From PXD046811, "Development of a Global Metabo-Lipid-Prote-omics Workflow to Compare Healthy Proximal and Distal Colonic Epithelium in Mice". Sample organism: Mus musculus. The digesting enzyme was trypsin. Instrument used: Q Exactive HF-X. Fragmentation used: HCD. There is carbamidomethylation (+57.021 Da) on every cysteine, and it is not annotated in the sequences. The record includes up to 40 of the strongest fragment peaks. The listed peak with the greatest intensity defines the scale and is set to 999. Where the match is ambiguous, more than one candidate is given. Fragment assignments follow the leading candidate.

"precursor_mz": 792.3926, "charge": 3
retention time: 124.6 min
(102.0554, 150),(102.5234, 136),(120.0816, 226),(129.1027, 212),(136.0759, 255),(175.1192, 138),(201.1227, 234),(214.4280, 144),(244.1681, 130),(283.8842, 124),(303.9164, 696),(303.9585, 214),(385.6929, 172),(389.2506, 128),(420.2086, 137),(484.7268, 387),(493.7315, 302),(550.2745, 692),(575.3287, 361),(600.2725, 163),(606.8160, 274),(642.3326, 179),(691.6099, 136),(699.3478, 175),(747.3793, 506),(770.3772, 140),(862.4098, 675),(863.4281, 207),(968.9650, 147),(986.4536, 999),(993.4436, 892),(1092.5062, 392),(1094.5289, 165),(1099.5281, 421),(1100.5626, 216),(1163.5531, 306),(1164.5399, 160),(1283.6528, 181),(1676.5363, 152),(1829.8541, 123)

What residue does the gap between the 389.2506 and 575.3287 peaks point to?
The gap amounts to 186.0781; the matching residue is tryptophan (W) at residue mass 186.0793.

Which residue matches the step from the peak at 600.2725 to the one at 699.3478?
Observed 99.0753, residue mass 99.0684, matched to valine (V).

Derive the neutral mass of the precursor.
2374.156 Da = 3 × (m/z − 1.00728).

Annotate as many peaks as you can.
ion	m/z
imm(E)	102.0554
y1	175.1192
b7²⁺	385.6929
y3	389.2506
b8-H2O²⁺	420.2086
b9-H2O²⁺	484.7268
b9²⁺	493.7315
b10²⁺	550.2745
y4	575.3287
b5	600.2725
b11²⁺	606.8160
b12²⁺	642.3326
b6	699.3478
y6	747.3793
b7	770.3772
y7	862.4098
b9	986.4536
y8	993.4436
y9	1092.5062
b10	1099.5281
y10	1163.5531
b12	1283.6528

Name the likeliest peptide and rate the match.
RNDDVVASELLAVMDGDWTLR
Confidence: 99%

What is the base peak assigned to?
Ion: b9. m/z: 986.4536. Corresponds to the first 9 residues (RNDDVVASE), charge 1+.

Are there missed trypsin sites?
After R1; 1 in total.

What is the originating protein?
Prostaglandin F2 receptor negative regulator (Ptgfrn, Q9WV91), residues 454 to 474.